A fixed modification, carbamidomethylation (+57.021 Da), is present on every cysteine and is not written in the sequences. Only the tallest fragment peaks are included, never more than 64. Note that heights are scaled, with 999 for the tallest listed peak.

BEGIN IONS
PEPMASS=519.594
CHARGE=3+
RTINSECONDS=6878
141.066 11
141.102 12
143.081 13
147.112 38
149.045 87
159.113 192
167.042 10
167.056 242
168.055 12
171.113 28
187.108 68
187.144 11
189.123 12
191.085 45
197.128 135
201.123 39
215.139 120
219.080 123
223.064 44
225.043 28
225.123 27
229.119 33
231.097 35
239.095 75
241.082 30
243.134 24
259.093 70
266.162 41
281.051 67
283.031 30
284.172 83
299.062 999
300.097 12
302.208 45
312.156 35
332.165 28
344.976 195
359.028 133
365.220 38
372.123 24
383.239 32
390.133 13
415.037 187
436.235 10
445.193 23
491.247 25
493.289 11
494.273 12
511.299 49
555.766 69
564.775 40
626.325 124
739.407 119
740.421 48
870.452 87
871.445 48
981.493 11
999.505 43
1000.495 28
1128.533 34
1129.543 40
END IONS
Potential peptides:
  ELSVEEMLDQVHK | confident, 99%
Modifications: none
Elemental formula: C66H109N17O24S
Bond coverage: 10 of 12
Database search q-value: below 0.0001
Protein match: D-glycerate dehydrogenase (B9G79_03370, A0A1Z3N5K1)
Neutral mass: 1555.760 Da
Residues the ladder does not order: E1-L2, S3-V4
Matched peaks: 626.325 is y5; 215.139 is a2; 739.407 is y6; 870.452 is y7; 284.172 is y2; 555.766 is y9-H2O++; 511.299 is y4; 999.505 is y8; 266.162 is y2-H2O; 564.775 is y9++; 1129.543 is y9 isotope; 147.112 is y1; 312.156 is b3-H2O; 1128.533 is y9; 383.239 is y3; 225.123 is b2-H2O; 491.247 is y8-H2O++; 372.123 is int(EEM-H2O); 243.134 is b2; 445.193 is int(SVEE); 390.133 is int(EEM); 494.273 is y4-NH3; 981.493 is y8-H2O; 493.289 is y4-H2O

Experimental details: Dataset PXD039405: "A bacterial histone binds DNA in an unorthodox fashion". Recorded for this sample: organism: Bdellovibrio bacteriovorus; material: cells; extract: whole cell extract; method: Q Exactive, HCD, 120 min gradient. enzyme=trypsin. The peptide ions were fragmented by HCD.